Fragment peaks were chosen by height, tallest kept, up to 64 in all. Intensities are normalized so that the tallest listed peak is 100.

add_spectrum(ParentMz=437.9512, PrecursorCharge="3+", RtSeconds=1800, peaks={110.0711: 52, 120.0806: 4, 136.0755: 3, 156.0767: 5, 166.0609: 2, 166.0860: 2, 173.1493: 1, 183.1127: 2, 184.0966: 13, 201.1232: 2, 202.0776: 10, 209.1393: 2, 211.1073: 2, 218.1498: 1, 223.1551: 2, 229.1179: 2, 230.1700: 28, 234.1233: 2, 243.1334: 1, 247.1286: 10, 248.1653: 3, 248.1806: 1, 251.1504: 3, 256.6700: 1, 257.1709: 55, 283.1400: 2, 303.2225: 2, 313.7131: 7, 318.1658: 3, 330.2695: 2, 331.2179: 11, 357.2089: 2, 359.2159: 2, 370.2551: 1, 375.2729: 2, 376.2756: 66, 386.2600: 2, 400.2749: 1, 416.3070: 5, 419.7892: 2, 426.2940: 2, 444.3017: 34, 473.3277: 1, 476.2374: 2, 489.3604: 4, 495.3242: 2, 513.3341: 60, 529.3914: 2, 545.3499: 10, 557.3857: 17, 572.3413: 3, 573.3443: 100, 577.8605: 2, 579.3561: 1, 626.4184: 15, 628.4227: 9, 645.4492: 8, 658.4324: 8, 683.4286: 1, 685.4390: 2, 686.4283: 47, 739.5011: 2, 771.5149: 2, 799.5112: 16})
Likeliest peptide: [TMT6plex]-TLEILHK[TMT6plex]
Confidence: likely, 70%
Alternative assignments: [TMT6plex]-TLEIIHK[TMT6plex], long shot, 15%; [TMT6plex]-TLELLHK[TMT6plex], long shot, 15%
Precursor neutral mass: 1310.832 Da
Identified fragments, taking the likeliest candidate: imm. H (110.0711) | internal LH-CO (223.1551) | cleaved tag (230.1700) | internal LE (243.1334) | internal LH (251.1504) | y2++ (257.1709) | a1 (303.2225) | y3++ (313.7131) | b1 (331.2179) | y4++ (370.2551) | y1 (376.2756) | a2 (416.3070) | b2-H2O (426.2940) | b2 (444.3017) | y2-H2O (495.3242) | y2 (513.3341) | a3 (545.3499) | b3 (573.3443) | y3 (626.4184) | a4 (658.4324) | b4 (686.4283) | y4 (739.5011) | a5 (771.5149) | b5 (799.5112)

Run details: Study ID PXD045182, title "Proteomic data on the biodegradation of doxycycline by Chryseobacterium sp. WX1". Biological source: Chryseobacterium sp. P567. Conditions of this sample: strain: WX1; material: cells; time: 24 h; medium: doxycycline degradation medium. Digestion protease: trypsin. Acquisition: HCD on Orbitrap Exploris 480.